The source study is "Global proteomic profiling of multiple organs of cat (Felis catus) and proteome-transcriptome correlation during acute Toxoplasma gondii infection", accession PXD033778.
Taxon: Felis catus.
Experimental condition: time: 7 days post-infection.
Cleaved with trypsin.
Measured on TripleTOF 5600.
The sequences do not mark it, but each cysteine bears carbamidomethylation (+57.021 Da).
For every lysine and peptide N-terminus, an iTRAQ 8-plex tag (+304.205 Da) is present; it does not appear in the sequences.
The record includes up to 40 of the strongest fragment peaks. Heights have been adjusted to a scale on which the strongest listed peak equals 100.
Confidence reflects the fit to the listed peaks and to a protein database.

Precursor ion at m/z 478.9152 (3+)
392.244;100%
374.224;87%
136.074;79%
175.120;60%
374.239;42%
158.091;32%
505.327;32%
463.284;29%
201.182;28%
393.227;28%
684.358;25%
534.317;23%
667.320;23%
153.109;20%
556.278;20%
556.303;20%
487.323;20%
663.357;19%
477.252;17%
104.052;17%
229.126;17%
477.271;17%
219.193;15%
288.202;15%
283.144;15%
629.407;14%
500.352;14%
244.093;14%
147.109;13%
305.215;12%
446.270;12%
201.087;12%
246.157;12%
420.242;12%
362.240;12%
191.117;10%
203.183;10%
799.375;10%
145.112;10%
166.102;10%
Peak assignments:
y1	175.120
y2	246.157
y3	393.227
y4	556.278
y5	684.358
y6	799.375
b1	392.244
b2	505.327
y1-NH3	158.091
y2-NH3	229.126
y5-NH3	667.320
b2-H2O	487.323
internal DQ	244.093
imm M	104.052
imm Y	136.074
tag ion	305.215
Sequence: SLMDQYFAR (very strong)
Mods: only the fixed ones; Molecular formula: C57[13C]7H99N16[15N]O18S; Monoisotopic mass: 1433.7280 Da; Precursor error: -2.9 ppm; Backbone bonds with an ion: 8 of 8; Source protein: Eukaryotic translation initiation factor 4 gamma 2 (EIF4G2, A0ABI7YNH9); Residues: 272-280; Taxon: Felis catus; Measured neutral mass: 1433.724 Da; Residues the ladder does not order: none